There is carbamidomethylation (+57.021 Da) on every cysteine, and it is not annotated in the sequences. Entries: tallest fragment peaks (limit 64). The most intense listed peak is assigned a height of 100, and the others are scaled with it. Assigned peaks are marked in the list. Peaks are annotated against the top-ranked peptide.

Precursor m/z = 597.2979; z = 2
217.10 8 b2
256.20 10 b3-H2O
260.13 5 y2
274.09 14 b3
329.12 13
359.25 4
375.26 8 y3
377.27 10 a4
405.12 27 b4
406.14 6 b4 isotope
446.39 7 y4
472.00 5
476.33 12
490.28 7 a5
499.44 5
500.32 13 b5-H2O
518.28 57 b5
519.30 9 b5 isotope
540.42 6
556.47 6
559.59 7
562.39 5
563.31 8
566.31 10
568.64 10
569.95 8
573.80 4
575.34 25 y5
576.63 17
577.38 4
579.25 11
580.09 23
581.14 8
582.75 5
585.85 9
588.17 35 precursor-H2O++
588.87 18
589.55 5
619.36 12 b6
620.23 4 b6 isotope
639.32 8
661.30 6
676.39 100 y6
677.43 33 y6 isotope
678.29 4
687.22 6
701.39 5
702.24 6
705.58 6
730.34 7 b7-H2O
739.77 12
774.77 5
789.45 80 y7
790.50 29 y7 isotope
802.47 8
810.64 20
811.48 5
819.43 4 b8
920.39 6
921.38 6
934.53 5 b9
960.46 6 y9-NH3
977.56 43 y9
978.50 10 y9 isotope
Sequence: DTGMITEADLK [99%]
Modified residues: none; Chemical formula: C49H84N12O20S; Calculated mass: 1192.5646 Da; Precursor mass error: +14.0 ppm; Bond coverage: 8 of 10; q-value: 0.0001; Precursor neutral mass: 1192.581 Da; Stretches of unproven order: D1-T2, L10-K11

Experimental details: Conditions of this sample: organism: Azotobacter chroococcum; strain: NCIMB 8003; material: cells. Peptides were generated by digestion with trypsin. MS2 spectra: CID, acquired on Orbitrap Fusion. The fragment scans are low resolution (about ±0.5 m/z).